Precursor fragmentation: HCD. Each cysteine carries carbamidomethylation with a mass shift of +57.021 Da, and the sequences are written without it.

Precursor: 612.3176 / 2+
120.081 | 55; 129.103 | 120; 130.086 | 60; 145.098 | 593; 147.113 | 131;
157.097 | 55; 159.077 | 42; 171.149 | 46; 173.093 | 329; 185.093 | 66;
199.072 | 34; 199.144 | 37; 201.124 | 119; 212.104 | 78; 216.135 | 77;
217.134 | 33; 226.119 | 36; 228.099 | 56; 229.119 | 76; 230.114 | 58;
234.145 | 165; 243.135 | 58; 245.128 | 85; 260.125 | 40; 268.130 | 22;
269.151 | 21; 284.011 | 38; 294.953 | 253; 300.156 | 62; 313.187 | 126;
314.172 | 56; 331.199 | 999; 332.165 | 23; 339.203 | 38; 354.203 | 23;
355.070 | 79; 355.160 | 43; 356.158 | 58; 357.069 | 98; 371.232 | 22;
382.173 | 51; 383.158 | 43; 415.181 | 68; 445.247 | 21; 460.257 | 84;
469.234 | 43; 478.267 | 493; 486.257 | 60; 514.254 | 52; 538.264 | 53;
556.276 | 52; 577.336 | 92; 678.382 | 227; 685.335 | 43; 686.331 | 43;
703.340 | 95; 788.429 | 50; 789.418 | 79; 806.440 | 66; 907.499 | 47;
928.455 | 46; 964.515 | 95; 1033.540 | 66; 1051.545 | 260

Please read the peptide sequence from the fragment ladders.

Precursor at m/z 612.3176 and 2+, hence neutral mass 1222.621 Da.

We read the y series from the C-terminus, starting from water plus a proton (19.018):
y1 147.113: +128.095 = K
y2 234.145: +87.032 = S
y3 331.199: +97.054 = P
y4 478.267: +147.068 = F
y5 577.336: +99.069 = V
y6 678.382: +101.046 = T
y7 806.440: +128.058 = Q
y8 907.499: +101.059 = T
y9 964.515: +57.016 = G
y10 1051.545: +87.030 = S
MH+ minus the last y ion: 172.08 = maybe A + T; order not shown

Series: b; read from: N-terminus; start: a proton (1.007):
b2 173.093: +172.086 = maybe A + T; order not shown
b3 260.125: +87.032 = S

Together the steps give [172.086]SGTQTVFPSK, with each open stretch written as its mass.

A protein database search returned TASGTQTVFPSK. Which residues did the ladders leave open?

- TA: calculated 172.085, observed 172.086
The whole peptide comes to 1222.619 Da, against 1222.621 measured.

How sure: confident
Annotation: y1 +K (147.113), y2 +S (234.145), y3 +P (331.199), y4 +F (478.267), y5 +V (577.336), y6 +T (678.382), y7 +Q (806.440), y8 +T (907.499), y9 +G (964.515), y10 +S (1051.545), b2 +TA (173.093), b3 +S (260.125), y1-H2O (129.103), y1-NH3 (130.086), y2-H2O (216.135), y3-H2O (313.187), y3-NH3 (314.172), y4-H2O (460.257), y7-H2O (788.429), y7-NH3 (789.418), y8-H2O^2 (445.247), y10-H2O (1033.540), a2 (145.098), internal-PS-CO (157.097), internal-AS (159.077), internal-PS (185.093), internal-TV (201.124), internal-TQ-H2O (212.104), internal-FP-CO (217.134), internal-TQ (230.114), internal-FP (245.128), Imm-F (120.081)